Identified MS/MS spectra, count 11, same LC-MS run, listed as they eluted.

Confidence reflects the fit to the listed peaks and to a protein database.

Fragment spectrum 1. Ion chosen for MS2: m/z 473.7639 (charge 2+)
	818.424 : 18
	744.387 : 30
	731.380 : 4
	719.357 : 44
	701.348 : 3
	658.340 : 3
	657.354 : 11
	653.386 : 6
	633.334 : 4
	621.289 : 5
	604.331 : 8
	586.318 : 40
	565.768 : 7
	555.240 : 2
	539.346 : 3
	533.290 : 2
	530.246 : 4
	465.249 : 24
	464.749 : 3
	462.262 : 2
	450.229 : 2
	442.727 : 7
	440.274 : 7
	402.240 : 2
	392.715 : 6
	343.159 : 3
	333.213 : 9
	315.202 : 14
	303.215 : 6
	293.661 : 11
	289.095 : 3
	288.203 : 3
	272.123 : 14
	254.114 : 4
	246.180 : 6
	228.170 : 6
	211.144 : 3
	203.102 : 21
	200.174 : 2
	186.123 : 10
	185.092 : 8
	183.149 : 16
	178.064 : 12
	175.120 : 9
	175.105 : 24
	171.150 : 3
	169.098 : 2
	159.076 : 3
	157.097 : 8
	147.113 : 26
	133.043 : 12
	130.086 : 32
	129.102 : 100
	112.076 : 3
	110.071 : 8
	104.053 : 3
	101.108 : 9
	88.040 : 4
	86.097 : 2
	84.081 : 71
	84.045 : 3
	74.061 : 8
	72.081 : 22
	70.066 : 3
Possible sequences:
1. KVDAAESVK | 0.99
Backbone bonds with an ion: 7 of 8
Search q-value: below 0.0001
Labelled peaks: 147.113 = y1 +K, 246.180 = y2 +V, 333.213 = y3 +S, 533.290 = y5 +AE, 604.331 = y6 +A, 719.357 = y7 +D, 818.424 = y8 +V, 228.170 = b2 +KV, 701.348 = b7, 129.102 = y1-18, 130.086 = y1-17, 586.318 = y6-18, 293.661 = y6-18^2, 211.144 = b2-17, 101.108 = a1, 200.174 = a2, 315.202 = a3, 465.249 = parent-17^2, 254.114 = int(AAE-18), 272.123 = int(AAE), 72.081 = Imm-V, 84.045 = Imm-E-18, 84.081 = Imm-K-17, 88.040 = Imm-D

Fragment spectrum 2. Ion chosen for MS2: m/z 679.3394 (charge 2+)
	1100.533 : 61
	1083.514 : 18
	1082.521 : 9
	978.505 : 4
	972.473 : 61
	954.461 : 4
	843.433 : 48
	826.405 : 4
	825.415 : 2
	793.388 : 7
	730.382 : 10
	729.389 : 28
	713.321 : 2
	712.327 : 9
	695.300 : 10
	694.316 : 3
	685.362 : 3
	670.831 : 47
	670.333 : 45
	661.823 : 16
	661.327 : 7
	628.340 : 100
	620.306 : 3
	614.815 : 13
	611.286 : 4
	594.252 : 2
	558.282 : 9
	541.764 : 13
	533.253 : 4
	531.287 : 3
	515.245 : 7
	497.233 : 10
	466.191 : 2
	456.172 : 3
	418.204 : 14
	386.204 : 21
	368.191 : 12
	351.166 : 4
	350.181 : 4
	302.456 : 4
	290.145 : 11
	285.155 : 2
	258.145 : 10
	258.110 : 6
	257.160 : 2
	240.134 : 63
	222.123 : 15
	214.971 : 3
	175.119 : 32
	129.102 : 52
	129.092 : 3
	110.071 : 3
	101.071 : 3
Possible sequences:
1. EKQENTPIQDR | 0.99
Backbone bonds with an ion: 10 of 10
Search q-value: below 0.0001
Labelled peaks: 175.119 = y1 +R, 290.145 = y2 +D, 418.204 = y3 +Q, 531.287 = y4 +I, 628.340 = y5 +P, 729.389 = y6 +T, 843.433 = y7 +N, 972.473 = y8 +E, 1100.533 = y9 +Q, 614.815 = y10^2 +K, 258.145 = b2 +EK, 386.204 = b3 +Q, 515.245 = b4 +E, 825.415 = y7-18, 826.405 = y7-17, 954.461 = y8-18, 1082.521 = y9-18, 1083.514 = y9-17, 541.764 = y9-18^2, 240.134 = b2-18, 368.191 = b3-18, 497.233 = b4-18, 712.327 = b6-18, 670.333 = parent-18^2, 670.831 = parent-17^2, 257.160 = int(KQ), 258.110 = int(QE), 101.071 = Imm-Q

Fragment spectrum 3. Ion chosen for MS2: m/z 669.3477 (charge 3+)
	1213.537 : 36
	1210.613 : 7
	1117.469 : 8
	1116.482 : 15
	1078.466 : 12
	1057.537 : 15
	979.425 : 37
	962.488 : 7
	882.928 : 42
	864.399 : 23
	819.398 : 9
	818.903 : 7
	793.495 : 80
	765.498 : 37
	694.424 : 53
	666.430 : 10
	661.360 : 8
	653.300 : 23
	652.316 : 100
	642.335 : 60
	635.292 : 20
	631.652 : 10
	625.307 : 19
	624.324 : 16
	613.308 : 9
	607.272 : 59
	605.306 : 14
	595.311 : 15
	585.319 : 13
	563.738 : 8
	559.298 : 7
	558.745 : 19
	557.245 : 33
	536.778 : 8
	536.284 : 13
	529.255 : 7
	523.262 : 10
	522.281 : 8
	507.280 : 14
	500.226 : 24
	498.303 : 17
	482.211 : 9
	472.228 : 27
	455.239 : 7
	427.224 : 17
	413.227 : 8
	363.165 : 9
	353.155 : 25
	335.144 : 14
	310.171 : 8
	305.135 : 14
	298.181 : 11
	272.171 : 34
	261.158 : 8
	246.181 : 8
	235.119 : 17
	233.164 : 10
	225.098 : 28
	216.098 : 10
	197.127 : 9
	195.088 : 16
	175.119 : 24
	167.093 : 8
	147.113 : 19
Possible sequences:
1. RVELPVVPHDSC(+57.02)QNSLR | 0.99
Backbone bonds with an ion: 8 of 16
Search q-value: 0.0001
Labelled peaks: 175.119 = y1 +R, 864.399 = y7, 979.425 = y8 +D, 1116.482 = y9 +H, 558.745 = y9^2, 1213.537 = y10 +P, 607.272 = y10^2, 498.303 = b4, 298.181 = b5^2 +P, 694.424 = b6 +V, 793.495 = b7 +V, 666.430 = a6, 765.498 = a7

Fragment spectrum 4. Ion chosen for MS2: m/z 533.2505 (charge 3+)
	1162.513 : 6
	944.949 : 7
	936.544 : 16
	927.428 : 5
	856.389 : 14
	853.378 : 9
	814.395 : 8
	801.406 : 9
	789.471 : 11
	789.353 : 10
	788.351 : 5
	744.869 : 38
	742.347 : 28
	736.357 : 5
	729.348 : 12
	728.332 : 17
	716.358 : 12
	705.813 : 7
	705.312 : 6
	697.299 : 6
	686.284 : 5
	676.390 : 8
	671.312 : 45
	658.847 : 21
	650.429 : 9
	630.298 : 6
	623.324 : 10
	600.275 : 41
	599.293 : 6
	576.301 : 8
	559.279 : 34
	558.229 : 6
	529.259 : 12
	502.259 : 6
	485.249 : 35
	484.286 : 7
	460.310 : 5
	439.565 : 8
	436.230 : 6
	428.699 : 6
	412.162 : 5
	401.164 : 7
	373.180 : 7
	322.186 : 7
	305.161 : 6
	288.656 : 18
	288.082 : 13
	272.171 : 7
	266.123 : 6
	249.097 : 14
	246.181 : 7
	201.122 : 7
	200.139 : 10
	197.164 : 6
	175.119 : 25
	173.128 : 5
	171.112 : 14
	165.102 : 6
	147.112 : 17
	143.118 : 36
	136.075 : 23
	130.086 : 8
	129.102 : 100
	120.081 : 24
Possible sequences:
1. AVQHYEQAADYFR | 0.99
Backbone bonds with an ion: 10 of 12
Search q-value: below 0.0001
Labelled peaks: 175.119 = y1 +R, 322.186 = y2 +F, 485.249 = y3 +Y, 600.275 = y4 +D, 671.312 = y5 +A, 742.347 = y6 +A, 1162.513 = y9 +YEQ, 171.112 = b2 +AV, 436.230 = b4 +QH, 599.293 = b5 +Y, 728.332 = b6 +E, 856.389 = b7 +Q, 428.699 = b7^2, 927.428 = b8 +A, 305.161 = y2-17, 853.378 = y7-17, 705.312 = y11-18^2, 143.118 = a2, 266.123 = int(QH), 558.229 = int(QHYE), 120.081 = Imm-F, 136.075 = Imm-Y, 705.813 = y11-18^2 13C

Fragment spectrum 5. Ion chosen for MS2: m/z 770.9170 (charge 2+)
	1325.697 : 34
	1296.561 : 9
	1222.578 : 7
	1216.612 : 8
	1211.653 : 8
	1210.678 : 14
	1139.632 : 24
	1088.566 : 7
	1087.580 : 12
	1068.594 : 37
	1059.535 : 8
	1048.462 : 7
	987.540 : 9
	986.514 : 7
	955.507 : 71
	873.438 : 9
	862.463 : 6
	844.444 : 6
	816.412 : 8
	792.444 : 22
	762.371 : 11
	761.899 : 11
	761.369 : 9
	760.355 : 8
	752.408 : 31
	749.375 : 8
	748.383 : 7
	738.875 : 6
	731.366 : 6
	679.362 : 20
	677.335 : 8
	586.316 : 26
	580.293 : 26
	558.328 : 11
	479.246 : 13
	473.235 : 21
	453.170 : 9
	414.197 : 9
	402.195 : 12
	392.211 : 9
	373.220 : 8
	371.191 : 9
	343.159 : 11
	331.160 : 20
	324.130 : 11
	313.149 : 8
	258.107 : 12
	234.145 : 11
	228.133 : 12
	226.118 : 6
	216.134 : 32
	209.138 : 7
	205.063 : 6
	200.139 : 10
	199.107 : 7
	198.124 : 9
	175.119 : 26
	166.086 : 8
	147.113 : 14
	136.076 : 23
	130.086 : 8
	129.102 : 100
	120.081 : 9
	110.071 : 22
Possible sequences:
1. SKDAAIYLVTSSASK | 0.99
Backbone bonds with an ion: 12 of 14
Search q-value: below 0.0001
Labelled peaks: 147.113 = y1 +K, 234.145 = y2 +S, 392.211 = y4 +SA, 479.246 = y5 +S, 580.293 = y6 +T, 679.362 = y7 +V, 792.444 = y8 +L, 955.507 = y9 +Y, 1068.594 = y10 +I, 1139.632 = y11 +A, 1210.678 = y12 +A, 1325.697 = y13 +D, 216.134 = b2 +SK, 331.160 = b3 +D, 402.195 = b4 +A, 473.235 = b5 +A, 586.316 = b6 +I, 749.375 = b7 +Y, 862.463 = b8 +L, 129.102 = y1-18, 130.086 = y1-17, 198.124 = b2-18, 199.107 = b2-17, 313.149 = b3-18, 731.366 = b7-18, 844.444 = b8-18, 761.899 = parent-18^2, 258.107 = int(DAA), 371.191 = int(DAAI), 136.076 = Imm-Y
Apparently also in the isolation window: DAHETLLNNEIDR (2+), giving 175.119 = y1, 324.130 = b3, 453.170 = b4, 760.355 = y6, 873.438 = y7, 1087.580 = y9, 1216.612 = y10

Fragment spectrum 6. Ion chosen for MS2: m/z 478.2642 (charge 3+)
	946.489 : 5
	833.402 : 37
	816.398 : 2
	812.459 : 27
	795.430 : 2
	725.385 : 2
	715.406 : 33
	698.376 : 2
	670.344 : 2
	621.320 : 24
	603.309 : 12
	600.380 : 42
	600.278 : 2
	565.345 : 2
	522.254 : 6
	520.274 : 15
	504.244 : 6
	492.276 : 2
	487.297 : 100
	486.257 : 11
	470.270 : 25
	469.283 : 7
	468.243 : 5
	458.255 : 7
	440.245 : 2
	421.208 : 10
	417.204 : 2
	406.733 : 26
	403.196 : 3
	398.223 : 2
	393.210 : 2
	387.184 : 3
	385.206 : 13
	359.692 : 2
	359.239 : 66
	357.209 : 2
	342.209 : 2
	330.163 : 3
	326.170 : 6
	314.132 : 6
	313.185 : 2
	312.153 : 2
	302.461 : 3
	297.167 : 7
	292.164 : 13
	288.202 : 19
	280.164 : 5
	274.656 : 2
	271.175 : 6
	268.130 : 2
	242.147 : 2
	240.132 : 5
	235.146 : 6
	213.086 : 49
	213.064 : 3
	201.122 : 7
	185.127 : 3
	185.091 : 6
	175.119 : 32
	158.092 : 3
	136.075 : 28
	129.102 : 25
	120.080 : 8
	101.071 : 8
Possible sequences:
1. YKEVTPDIQALR | 0.98
Backbone bonds with an ion: 10 of 11
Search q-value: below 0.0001
Labelled peaks: 175.119 = y1 +R, 288.202 = y2 +L, 359.239 = y3 +A, 487.297 = y4 +Q, 600.380 = y5 +I, 715.406 = y6 +D, 812.459 = y7 +P, 406.733 = y7^2, 292.164 = b2 +YK, 421.208 = b3 +E, 520.274 = b4 +V, 621.320 = b5 +T, 359.692 = b6^2 +P, 833.402 = b7 +D, 417.204 = b7^2, 946.489 = b8 +I, 158.092 = y1-17, 271.175 = y2-17, 342.209 = y3-17, 469.283 = y4-18, 470.270 = y4-17, 698.376 = y6-17, 795.430 = y7-17, 398.223 = y7-17^2, 403.196 = b3-18, 603.309 = b5-18, 393.210 = a3, 492.276 = a4, 185.091 = int(PD-28), 185.127 = int(AL), 201.122 = int(VT), 213.086 = int(PD), 242.147 = int(IQ), 312.153 = int(EVT-18), 313.185 = int(IQA), 314.132 = int(TPD), 326.170 = int(PDI), 330.163 = int(EVT), 357.209 = int(KEV), 458.255 = int(KEVT), 101.071 = Imm-Q, 136.075 = Imm-Y

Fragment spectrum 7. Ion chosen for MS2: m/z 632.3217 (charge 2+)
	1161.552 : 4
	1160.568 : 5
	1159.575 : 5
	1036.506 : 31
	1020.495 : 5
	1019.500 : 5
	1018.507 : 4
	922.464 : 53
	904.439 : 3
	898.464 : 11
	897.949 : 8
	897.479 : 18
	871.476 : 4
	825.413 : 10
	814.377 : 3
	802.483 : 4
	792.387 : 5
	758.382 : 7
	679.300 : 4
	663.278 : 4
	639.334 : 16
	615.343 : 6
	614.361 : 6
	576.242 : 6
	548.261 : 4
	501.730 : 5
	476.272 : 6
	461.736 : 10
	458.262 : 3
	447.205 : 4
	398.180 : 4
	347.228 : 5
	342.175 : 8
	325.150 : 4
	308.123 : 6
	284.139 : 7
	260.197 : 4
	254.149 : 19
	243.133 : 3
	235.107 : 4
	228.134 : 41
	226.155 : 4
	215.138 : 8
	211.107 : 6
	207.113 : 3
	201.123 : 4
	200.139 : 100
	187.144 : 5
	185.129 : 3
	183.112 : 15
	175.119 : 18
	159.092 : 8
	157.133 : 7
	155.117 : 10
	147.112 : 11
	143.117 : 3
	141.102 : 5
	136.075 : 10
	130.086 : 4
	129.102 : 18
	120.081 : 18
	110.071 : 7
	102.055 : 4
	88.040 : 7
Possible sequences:
1. NINPWYESLK | 0.99
Backbone bonds with an ion: 8 of 9
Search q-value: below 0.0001
Labelled peaks: 147.112 = y1 +K, 260.197 = y2 +L, 347.228 = y3 +S, 476.272 = y4 +E, 639.334 = y5 +Y, 825.413 = y6 +W, 922.464 = y7 +P, 461.736 = y7^2, 1036.506 = y8 +N, 228.134 = b2 +NI, 342.175 = b3 +N, 129.102 = y1-18, 130.086 = y1-17, 458.262 = y4-18, 211.107 = b2-17, 325.150 = b3-17, 200.139 = a2, 183.112 = int(SL-18), 201.123 = int(SL), 284.139 = int(PW), 398.180 = int(NPW), 447.205 = int(PWY), 576.242 = int(PWYE), 663.278 = int(PWYES), 102.055 = Imm-E, 136.075 = Imm-Y, 159.092 = Imm-W

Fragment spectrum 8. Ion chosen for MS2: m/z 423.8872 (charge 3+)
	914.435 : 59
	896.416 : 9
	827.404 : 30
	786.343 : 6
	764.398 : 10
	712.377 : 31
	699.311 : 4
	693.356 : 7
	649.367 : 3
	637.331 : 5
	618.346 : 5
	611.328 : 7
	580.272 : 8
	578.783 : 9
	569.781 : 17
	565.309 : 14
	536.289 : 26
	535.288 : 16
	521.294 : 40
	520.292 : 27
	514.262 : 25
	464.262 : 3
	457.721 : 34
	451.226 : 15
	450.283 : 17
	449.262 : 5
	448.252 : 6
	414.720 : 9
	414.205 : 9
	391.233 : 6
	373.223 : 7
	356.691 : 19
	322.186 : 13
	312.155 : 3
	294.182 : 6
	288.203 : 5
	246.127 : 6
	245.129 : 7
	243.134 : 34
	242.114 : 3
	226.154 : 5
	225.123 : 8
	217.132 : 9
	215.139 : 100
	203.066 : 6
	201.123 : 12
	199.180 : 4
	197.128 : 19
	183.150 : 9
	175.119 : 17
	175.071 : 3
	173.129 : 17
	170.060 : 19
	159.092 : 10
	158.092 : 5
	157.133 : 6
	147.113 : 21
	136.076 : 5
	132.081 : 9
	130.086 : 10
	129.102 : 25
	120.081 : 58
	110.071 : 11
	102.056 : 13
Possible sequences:
1. LELSDFDRFK | 0.99
Backbone bonds with an ion: 9 of 9
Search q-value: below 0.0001
Labelled peaks: 147.113 = y1 +K, 294.182 = y2 +F, 450.283 = y3 +R, 565.309 = y4 +D, 712.377 = y5 +F, 356.691 = y5^2, 827.404 = y6 +D, 414.205 = y6^2, 914.435 = y7 +S, 457.721 = y7^2, 514.262 = y8^2 +L, 578.783 = y9^2 +E, 243.134 = b2 +LE, 129.102 = y1-18, 130.086 = y1-17, 217.132 = y3-17^2, 896.416 = y7-18, 569.781 = y9-18^2, 225.123 = b2-18, 215.139 = a2, 173.129 = int(LS-28), 175.071 = int(SD-28), 201.123 = int(LS), 203.066 = int(SD), 102.056 = Imm-E, 120.081 = Imm-F

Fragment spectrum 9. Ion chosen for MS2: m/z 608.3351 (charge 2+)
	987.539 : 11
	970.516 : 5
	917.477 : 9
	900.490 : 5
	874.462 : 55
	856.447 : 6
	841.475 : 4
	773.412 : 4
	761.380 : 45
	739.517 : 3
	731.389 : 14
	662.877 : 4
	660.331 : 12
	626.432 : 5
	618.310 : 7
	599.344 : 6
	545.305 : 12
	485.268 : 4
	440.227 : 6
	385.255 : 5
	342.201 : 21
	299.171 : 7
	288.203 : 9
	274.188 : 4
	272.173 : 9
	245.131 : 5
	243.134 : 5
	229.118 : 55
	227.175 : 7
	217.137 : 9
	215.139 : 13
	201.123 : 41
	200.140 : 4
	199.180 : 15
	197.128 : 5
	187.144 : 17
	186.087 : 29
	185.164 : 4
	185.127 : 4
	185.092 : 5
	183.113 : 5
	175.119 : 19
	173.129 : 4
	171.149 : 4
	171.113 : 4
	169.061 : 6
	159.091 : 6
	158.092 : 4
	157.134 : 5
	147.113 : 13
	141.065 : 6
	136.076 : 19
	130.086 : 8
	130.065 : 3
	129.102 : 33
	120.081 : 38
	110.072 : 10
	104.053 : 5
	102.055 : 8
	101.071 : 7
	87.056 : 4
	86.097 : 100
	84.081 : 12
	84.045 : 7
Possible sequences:
1. DLILTDEQLR | 0.99
Backbone bonds with an ion: 7 of 9
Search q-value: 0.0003
Labelled peaks: 175.119 = y1 +R, 288.203 = y2 +L, 545.305 = y4 +EQ, 660.331 = y5 +D, 761.380 = y6 +T, 874.462 = y7 +L, 987.539 = y8 +I, 229.118 = b2 +DL, 342.201 = b3 +I, 158.092 = y1-17, 856.447 = y7-18, 970.516 = y8-17, 485.268 = y8-18^2, 201.123 = a2, 187.144 = int(LT-28), 197.128 = int(LT-18), 199.180 = int(LI-28), 215.139 = int(LT), 227.175 = int(LI), 84.045 = Imm-E-18, 86.097 = Imm-L/I, 101.071 = Imm-Q, 102.055 = Imm-E

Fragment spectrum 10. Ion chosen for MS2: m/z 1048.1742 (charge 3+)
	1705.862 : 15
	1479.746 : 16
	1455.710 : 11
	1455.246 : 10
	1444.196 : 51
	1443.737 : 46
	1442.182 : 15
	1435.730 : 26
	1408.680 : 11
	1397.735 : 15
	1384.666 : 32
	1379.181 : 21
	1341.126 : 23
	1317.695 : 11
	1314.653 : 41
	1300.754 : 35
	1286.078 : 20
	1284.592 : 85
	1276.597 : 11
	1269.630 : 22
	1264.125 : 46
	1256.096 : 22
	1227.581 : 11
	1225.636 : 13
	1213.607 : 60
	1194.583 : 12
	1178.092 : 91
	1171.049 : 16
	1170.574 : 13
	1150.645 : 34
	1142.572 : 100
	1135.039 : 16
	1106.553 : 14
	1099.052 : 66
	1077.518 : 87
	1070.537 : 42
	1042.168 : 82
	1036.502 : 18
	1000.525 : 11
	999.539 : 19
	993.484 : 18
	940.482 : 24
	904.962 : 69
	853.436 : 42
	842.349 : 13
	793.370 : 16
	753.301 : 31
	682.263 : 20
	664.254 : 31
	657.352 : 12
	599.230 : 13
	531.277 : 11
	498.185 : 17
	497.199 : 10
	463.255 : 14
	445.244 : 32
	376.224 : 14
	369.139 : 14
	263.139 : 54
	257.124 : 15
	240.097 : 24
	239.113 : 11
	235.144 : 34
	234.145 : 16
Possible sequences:
1. QQEETTAASGPYAPSGWRPEGPAFNLPQR | 0.90
Backbone bonds with an ion: 13 of 28
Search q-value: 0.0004
Labelled peaks: 999.539 = y9, 1225.636 = y11 +PE, 904.962 = y16^2, 940.482 = y17^2 +A, 1070.537 = y19^2 +PY, 1099.052 = y20^2 +G, 1142.572 = y21^2 +S, 1178.092 = y22^2 +A, 1213.607 = y23^2 +A, 1264.125 = y24^2 +T, 1314.653 = y25^2 +T, 1379.181 = y26^2 +E, 257.124 = b2 +QQ, 463.255 = y8-17^2, 239.113 = b2-18, 240.097 = b2-17, 369.139 = b3-17, 497.199 = b4-18, 498.185 = b4-17, 599.230 = b5-17, 842.349 = b8-17, 1042.168 = parent-18^3

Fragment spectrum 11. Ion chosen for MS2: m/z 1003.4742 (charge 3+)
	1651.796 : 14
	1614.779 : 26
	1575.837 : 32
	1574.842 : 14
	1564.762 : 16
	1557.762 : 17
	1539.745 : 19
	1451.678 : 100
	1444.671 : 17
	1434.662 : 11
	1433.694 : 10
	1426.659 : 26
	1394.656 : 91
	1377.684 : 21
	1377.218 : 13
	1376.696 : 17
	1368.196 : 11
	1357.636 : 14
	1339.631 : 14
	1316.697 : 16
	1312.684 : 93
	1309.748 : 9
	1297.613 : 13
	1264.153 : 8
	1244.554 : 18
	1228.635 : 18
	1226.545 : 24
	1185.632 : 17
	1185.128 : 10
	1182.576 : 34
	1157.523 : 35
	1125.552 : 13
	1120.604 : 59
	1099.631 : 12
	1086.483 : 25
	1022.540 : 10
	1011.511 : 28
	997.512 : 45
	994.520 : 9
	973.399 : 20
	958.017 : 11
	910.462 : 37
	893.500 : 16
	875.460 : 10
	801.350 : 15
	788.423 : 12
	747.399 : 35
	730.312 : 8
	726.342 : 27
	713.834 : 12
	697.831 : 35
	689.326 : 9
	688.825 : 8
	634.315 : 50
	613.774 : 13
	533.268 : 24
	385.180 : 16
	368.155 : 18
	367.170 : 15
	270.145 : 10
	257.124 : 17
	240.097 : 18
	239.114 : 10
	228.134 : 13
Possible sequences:
1. TTDFAGHAGDIASLSLGPDGNTYITGSVDR | 0.90
Backbone bonds with an ion: 18 of 29
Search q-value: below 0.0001
Labelled peaks: 533.268 = y5, 634.315 = y6 +T, 747.399 = y7 +I, 910.462 = y8 +Y, 1011.511 = y9 +T, 1125.552 = y10 +N, 1182.576 = y11 +G, 1297.613 = y12 +D, 1394.656 = y13 +P, 697.831 = y13^2, 1451.678 = y14 +G, 726.342 = y14^2, 1564.762 = y15 +L, 1651.796 = y16 +S, 730.312 = b7, 801.350 = b8 +A, 973.399 = b10 +GD, 1086.483 = b11 +I, 1157.523 = b12 +A, 1244.554 = b13 +S, 1357.636 = b14 +L, 1444.671 = b15 +S, 1557.762 = b16 +L, 1614.779 = b17 +G, 688.825 = y13-18^2, 1434.662 = y14-17, 1226.545 = b13-18, 613.774 = b13-18^2, 1339.631 = b14-18, 1426.659 = b15-18, 713.834 = b15-18^2, 1539.745 = b16-18, 689.326 = y13-18^2 13C

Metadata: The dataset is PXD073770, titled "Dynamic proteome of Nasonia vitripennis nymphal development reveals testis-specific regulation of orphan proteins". The sample is from Nasonia vitripennis. Proteomic profiling of heads, legs and testes of Nasonia vitripennis males across four successive pupal stages (white, red-eyed white, bicolor, black nymph), with a focus on testis differentiation. Each tissue and stage was sampled as three independent pools of 64 wasps. Digested with trypsin. What were the spectra measured on? Q Exactive HF.